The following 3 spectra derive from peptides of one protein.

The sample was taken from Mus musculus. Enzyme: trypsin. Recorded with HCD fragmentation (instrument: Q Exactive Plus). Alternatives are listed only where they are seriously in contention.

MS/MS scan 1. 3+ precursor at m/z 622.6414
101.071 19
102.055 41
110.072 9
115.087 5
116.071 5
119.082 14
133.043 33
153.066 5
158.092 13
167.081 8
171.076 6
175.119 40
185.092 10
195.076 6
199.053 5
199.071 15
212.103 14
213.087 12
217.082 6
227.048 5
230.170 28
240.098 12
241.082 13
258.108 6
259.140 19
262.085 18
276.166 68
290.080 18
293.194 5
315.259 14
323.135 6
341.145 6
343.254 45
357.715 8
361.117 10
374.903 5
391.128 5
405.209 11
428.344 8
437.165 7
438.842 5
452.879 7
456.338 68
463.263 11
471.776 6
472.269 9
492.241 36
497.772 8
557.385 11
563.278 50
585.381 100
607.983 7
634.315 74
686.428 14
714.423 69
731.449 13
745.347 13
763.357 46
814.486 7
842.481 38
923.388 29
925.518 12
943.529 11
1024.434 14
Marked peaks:
- 585.381: b(3)
- 634.315: y(6)
- 714.423: b(4)
- 276.166: y(2)
- 456.338: b(2)
- 563.278: y(5)
- 763.357: y(7)
- 343.254: b(1)
- 102.055: imm(E)
- 175.119: y(1)
- 842.481: b(5)
- 492.241: y(4)
- 133.043: imm(C(cam))
- 923.388: y(8)
- 230.170: whole tag
- 101.071: imm(Q)
- 259.140: y(2)-NH3
- 262.085: int TC[+57.0215]
- 290.080: int C[+57.0215]E
- 199.071: int SE-H2O
- 686.428: a(4)
- 1024.434: y(9)
- 315.259: a(1)
- 158.092: y(1)-NH3
- 745.347: y(7)-H2O
- 925.518: b(6)-H2O
- 240.098: int EQ-H2O
- 557.385: a(3)
- 943.529: b(6)
- 405.209: y(3)
- 361.117: int C[+57.0215]EA
- 428.344: a(2)
- 814.486: a(5)
- 217.082: int SE
- 258.108: int EQ
- 391.128: int TC[+57.0215]E
Putative peptide: [+229.1629]-LLEEQTC[+57.0215]EAASETR
ID confidence: confident, 99%

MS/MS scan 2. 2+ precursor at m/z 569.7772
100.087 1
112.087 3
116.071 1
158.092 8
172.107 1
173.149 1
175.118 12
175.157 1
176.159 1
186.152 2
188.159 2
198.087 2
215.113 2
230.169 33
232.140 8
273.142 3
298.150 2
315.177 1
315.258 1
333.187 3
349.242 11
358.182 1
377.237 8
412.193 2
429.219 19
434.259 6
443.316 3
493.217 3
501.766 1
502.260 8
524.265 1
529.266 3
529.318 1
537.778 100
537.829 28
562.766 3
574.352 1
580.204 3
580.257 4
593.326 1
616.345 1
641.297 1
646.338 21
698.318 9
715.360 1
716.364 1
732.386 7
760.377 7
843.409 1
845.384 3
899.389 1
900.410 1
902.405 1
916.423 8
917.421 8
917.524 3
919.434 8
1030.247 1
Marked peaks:
- 537.778: p-CH4SO^2
- 230.169: whole tag
- 646.338: b(4)
- 429.219: y(4)-CH4SO
- 175.118: y(1)
- 349.242: a(1)
- 698.318: y(7)-CH4SO
- 158.092: y(1)-NH3
- 377.237: b(1)
- 232.140: y(2)
- 732.386: a(5)
- 760.377: b(5)
- 434.259: b(2)
- 493.217: y(4)
- 112.087: imm(R-NH3)
- 215.113: y(2)-NH3
- 641.297: y(6)-CH4SO
- 315.177: y(3)-CH4SO
Putative peptide: [+229.1629]-FGPDNM[+15.9949]GR
ID confidence: confident, 99%

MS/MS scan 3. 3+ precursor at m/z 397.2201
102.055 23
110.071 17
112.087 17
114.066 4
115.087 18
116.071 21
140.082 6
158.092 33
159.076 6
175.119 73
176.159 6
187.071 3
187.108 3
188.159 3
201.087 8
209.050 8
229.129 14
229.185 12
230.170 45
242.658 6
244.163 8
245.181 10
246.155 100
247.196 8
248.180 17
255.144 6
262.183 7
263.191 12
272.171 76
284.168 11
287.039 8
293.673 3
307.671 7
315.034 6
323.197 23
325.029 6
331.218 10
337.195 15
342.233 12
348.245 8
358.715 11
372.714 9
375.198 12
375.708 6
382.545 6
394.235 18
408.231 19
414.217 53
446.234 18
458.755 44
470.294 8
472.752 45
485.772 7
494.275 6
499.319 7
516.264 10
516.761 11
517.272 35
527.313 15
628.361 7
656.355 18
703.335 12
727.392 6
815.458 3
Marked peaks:
- 246.155: y(2)
- 175.119: y(1)
- 230.170: whole tag
- 472.752: b(7)^2
- 517.272: y(5)
- 158.092: y(1)-NH3
- 102.055: imm(E)
- 408.231: b(6)^2
- 656.355: b(4)-NH3
- 446.234: y(4)
- 112.087: imm(R-NH3)
- 337.195: b(4)^2
- 527.313: b(3)-NH3
- 229.129: y(2)-NH3
- 703.335: y(7)
- 375.198: y(3)
- 331.218: b(1)
- 372.714: b(5)^2
- 244.163: b(2)^2
- 470.294: b(2)-NH3
- 201.087: int EA
- 159.076: int GE-CO
- 727.392: b(5)-NH3
- 187.071: int GE
- 815.458: b(6)
Putative peptide: [+229.1629]-TRGEAAEAR
ID confidence: confident, 99%

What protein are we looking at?
A-kinase anchor protein 8 (Akap8, Q9DBR0).

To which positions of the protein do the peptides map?
FGPDNMGR (293-300), LLEEQTCEAASETR (620-633), TRGEAAEAR (639-647).

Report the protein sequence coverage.
Of the 687 residues in the protein, the peptides cover 31, or 5%.